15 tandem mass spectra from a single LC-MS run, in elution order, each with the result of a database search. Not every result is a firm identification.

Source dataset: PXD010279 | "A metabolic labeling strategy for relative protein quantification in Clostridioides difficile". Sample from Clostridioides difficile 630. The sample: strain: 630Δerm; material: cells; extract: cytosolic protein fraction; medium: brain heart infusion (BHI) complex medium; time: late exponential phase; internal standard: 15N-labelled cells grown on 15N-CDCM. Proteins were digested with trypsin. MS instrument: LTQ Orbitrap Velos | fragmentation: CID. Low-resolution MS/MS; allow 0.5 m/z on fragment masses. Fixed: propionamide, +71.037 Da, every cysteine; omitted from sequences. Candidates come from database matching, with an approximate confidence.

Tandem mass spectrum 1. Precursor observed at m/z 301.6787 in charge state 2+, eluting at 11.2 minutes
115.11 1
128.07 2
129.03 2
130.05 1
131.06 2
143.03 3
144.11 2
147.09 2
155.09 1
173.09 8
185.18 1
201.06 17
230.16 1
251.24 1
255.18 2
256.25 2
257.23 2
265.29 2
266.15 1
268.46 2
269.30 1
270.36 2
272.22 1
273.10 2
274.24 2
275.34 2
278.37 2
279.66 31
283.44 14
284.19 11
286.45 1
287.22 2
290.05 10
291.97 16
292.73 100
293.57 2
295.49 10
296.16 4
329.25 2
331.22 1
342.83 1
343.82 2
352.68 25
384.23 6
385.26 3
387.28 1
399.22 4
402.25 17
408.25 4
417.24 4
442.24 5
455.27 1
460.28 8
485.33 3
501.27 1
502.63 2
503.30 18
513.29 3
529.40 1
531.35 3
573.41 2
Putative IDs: unidentified

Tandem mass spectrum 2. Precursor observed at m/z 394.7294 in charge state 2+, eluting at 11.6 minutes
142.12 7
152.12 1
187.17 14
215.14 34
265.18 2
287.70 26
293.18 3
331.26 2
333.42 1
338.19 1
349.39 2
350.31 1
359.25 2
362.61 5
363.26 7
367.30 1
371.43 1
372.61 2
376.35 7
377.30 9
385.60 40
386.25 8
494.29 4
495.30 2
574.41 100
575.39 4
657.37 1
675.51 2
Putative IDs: {"ITPTTQK": 0.60}
Explained peaks: 376.35 [y(3)]; 574.41 [y(5)]; 287.70 [y(5)^2]; 215.14 [b(2)]; 187.17 [a(2)]; 385.60 [precursor-H2O^2]; 575.39 [y(5) iso1]

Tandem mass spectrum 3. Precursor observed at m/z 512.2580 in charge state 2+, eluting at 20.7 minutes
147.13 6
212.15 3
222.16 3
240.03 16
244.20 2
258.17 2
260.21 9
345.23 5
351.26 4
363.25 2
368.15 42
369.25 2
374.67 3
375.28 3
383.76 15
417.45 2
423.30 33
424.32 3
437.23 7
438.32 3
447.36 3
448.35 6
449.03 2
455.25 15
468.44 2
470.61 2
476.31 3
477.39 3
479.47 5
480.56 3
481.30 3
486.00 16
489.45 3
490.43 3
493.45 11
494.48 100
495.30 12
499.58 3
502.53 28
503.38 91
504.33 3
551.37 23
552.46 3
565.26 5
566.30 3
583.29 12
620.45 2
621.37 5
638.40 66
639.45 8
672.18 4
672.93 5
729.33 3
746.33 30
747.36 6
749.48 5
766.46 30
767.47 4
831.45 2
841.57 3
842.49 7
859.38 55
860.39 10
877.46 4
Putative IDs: {"EQQSQYIK": 0.99}
Matched intensity: 61%
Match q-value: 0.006
Explained peaks: 147.13 [y(1)]; 260.21 [y(2)]; 423.30 [y(3)]; 551.37 [y(4)]; 638.40 [y(5)]; 766.46 [y(6)]; 383.76 [y(6)^2]; 258.17 [b(2)]; 620.45 [y(5)-H2O]; 621.37 [y(5)-NH3]; 749.48 [y(6)-NH3]; 240.03 [b(2)-H2O]; 368.15 [b(3)-H2O]; 455.25 [b(4)-H2O]; 583.29 [b(5)-H2O]; 746.33 [b(6)-H2O]; 859.38 [b(7)-H2O]; 503.38 [precursor-H2O^2]; 424.32 [y(3) iso1]; 552.46 [y(4) iso1]; 639.45 [y(5) iso1]; 767.47 [y(6) iso1]

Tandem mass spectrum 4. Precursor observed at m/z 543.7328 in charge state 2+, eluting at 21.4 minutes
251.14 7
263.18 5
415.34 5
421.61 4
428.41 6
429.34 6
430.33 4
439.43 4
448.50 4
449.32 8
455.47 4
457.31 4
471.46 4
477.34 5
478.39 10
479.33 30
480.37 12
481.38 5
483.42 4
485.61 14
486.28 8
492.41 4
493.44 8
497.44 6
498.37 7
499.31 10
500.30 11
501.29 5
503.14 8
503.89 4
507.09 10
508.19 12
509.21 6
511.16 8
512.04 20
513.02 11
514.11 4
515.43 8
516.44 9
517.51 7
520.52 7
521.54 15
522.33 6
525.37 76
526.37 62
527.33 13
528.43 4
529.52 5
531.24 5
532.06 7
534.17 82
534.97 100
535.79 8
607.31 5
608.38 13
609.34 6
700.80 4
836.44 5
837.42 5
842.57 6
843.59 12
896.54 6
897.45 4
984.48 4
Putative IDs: unidentified

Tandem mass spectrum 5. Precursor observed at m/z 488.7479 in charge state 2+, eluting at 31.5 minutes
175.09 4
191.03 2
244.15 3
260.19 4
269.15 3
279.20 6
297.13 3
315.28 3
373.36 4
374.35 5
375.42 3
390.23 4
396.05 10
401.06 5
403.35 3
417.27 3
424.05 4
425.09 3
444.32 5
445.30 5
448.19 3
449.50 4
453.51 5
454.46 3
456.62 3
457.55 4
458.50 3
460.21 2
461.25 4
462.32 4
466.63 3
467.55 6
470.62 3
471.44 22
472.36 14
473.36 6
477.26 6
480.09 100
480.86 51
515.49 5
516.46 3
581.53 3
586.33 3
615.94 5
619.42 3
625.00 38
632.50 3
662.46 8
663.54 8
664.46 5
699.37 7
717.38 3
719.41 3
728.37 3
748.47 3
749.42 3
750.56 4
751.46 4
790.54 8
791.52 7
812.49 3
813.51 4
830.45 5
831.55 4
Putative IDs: unassigned

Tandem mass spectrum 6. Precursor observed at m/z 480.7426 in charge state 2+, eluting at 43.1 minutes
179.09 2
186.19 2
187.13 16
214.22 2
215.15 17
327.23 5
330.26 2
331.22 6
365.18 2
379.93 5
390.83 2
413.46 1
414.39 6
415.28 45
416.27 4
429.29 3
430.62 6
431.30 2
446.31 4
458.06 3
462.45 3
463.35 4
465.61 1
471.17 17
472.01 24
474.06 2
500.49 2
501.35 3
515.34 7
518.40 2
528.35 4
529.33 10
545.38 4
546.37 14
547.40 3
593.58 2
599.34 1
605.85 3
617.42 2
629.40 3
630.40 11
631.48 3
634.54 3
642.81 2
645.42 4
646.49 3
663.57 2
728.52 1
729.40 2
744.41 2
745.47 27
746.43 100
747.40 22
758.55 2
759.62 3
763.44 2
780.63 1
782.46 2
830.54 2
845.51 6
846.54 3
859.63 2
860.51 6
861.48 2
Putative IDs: no peptide assigned

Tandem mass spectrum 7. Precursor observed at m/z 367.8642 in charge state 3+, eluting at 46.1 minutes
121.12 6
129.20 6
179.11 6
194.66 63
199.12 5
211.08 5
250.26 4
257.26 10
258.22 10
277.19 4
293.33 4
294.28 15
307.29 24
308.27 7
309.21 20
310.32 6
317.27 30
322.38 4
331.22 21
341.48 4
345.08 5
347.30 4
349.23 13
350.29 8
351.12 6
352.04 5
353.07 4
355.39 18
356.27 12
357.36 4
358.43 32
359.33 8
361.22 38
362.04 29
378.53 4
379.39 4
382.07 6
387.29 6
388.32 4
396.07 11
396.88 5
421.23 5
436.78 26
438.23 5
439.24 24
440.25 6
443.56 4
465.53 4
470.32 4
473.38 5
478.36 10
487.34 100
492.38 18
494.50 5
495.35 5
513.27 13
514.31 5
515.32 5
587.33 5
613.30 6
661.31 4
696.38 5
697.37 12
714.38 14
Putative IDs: {"KEQQEQRR": 0.45, "KTGNTPDGRR": 0.05}
The evidence is split between these peptides.
Explained peaks (first sequence): 331.22 [y(2)]; 487.34 [y(7)^2]; 258.22 [b(2)]; 478.36 [y(7)-H2O^2]; 358.43 [y(5)^2 or a(3)]

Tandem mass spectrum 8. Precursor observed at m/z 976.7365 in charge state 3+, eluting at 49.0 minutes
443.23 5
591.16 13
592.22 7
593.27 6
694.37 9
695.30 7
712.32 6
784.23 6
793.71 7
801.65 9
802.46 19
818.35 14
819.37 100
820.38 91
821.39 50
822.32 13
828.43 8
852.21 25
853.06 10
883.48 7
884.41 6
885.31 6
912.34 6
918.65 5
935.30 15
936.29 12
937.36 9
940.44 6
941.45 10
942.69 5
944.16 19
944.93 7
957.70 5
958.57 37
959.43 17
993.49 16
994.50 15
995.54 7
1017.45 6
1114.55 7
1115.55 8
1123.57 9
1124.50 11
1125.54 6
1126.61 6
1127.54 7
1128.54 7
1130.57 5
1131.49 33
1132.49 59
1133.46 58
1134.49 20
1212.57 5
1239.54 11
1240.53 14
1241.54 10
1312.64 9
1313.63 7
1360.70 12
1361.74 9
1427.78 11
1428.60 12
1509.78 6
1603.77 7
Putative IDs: no peptide assigned

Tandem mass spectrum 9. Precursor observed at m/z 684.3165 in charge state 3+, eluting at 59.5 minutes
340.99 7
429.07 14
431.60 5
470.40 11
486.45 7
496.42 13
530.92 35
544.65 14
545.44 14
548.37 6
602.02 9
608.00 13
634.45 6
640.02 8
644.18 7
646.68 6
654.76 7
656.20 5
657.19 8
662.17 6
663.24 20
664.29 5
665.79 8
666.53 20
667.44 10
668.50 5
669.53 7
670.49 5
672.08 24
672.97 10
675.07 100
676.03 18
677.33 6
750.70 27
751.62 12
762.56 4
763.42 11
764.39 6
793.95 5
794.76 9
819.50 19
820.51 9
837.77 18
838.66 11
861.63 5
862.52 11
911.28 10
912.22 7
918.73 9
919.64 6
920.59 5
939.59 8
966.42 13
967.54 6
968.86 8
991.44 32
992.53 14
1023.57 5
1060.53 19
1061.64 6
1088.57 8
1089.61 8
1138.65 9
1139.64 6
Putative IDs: unassigned

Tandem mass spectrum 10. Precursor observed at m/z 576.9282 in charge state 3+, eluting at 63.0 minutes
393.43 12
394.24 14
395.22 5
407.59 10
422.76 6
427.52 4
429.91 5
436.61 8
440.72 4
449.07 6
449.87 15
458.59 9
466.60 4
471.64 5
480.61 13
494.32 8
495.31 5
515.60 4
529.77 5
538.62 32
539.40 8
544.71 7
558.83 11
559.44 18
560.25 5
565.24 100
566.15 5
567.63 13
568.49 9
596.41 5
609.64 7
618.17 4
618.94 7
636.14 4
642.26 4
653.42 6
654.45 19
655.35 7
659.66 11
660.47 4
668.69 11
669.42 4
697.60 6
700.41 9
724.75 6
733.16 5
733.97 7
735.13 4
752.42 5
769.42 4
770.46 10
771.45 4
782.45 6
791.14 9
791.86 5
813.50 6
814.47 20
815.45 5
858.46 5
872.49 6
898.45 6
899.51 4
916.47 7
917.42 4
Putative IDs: no confident match

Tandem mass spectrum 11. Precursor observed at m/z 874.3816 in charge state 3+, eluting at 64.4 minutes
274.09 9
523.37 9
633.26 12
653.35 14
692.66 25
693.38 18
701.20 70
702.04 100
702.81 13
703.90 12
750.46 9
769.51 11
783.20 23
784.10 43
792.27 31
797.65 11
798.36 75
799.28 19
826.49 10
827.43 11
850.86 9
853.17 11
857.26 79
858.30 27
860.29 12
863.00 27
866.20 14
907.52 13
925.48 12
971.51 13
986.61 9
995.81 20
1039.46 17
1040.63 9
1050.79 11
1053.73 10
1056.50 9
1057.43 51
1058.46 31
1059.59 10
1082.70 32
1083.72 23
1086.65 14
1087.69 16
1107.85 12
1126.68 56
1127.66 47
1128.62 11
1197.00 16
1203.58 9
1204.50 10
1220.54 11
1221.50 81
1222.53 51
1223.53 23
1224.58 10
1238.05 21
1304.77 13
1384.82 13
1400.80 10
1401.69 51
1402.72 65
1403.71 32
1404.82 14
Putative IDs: no reliable match

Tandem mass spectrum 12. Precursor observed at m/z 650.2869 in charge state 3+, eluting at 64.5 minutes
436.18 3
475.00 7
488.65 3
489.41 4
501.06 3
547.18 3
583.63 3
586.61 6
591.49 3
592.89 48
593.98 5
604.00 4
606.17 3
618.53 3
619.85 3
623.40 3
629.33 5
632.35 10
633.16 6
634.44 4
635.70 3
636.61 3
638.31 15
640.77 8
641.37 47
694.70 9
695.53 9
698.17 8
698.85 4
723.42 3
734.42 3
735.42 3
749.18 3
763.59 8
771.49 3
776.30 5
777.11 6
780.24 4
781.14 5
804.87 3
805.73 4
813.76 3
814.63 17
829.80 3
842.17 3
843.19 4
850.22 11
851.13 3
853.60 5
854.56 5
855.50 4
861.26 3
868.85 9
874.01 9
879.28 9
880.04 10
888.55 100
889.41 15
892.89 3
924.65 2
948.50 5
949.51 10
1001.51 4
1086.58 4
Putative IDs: no reliable match

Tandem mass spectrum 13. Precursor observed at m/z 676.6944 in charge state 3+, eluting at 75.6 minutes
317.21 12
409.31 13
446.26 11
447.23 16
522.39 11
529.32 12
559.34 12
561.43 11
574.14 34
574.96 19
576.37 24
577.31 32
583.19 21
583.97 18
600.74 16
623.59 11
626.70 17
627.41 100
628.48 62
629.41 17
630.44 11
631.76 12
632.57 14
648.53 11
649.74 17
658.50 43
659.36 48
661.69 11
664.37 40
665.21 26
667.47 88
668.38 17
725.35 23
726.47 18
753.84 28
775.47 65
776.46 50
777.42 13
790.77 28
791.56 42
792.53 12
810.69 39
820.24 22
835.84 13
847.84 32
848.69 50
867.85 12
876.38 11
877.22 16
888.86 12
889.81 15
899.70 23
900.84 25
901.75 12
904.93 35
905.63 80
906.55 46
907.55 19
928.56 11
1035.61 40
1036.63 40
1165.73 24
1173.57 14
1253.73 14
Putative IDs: {"YIIPIATTEYNQVIDFK": 0.65}
Explained peaks: 409.31 [y(3)]; 522.39 [y(4)]; 820.24 [y(14)^2]; 876.38 [y(15)^2]; 1165.73 [b(10)]; 753.84 [b(13)^2]; 810.69 [b(14)^2]

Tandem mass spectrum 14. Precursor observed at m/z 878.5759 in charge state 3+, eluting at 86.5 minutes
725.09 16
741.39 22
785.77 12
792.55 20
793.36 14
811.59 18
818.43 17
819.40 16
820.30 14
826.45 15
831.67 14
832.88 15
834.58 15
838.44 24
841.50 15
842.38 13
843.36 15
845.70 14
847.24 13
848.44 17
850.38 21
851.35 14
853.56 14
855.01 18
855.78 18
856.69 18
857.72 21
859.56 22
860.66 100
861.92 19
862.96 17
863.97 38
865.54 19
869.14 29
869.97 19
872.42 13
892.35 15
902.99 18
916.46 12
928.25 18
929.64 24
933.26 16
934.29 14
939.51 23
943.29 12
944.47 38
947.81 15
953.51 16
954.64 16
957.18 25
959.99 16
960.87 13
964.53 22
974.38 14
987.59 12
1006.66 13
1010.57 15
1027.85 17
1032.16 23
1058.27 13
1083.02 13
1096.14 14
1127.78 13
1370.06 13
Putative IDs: not identified

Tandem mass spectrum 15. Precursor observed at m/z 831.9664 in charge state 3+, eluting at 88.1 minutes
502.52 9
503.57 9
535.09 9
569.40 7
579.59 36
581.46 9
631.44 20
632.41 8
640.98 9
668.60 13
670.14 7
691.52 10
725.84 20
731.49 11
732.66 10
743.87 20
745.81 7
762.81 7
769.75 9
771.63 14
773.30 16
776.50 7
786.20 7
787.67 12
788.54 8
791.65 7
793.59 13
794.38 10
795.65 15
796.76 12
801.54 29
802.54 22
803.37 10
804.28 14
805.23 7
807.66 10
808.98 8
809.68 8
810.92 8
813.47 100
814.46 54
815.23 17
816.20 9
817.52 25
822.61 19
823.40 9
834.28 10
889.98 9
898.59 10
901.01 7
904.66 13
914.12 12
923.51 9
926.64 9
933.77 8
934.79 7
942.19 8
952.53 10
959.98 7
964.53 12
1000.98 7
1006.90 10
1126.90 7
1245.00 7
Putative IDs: no reliable match